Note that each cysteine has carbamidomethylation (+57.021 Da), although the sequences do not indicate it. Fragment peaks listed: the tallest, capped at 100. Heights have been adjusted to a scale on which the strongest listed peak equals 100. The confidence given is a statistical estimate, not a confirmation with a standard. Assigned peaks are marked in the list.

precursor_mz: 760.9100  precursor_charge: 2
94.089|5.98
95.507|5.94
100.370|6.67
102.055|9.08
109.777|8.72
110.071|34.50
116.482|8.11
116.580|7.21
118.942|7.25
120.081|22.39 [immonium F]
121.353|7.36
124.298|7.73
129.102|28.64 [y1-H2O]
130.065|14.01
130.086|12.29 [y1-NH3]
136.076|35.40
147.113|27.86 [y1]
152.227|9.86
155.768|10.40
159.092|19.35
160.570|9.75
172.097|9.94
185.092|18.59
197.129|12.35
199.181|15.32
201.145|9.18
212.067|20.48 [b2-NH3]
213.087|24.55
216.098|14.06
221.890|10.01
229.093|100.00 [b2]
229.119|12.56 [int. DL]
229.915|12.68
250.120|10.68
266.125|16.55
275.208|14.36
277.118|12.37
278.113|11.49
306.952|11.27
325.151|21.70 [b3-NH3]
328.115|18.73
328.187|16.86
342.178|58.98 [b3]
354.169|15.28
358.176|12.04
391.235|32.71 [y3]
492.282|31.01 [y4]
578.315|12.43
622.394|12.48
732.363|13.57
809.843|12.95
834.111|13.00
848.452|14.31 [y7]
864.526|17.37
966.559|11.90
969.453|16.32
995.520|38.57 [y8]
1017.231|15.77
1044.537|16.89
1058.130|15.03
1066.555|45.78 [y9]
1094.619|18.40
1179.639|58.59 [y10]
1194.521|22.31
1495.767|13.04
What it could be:
  NNILAFDLQTPFK [0.99]
PTMs: none
Precursor mass error: +1.3 ppm
Matched intensity: 43%
Cleavages seen: 8 of 12
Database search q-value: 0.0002
Order not fixed by the main ion series: D7-Q9, P11-F12

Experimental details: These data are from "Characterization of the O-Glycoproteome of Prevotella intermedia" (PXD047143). The sample was sourced from Prevotella intermedia ATCC 25611 = DSM 20706. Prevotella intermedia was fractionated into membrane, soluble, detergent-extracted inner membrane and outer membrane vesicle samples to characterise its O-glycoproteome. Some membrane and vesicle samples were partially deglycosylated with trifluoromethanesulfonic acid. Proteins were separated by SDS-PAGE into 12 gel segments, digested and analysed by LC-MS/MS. Conditions of this sample: strain: ATCC 25611. Proteolysis: trypsin. The spectra were recorded on Orbitrap Fusion Lumos.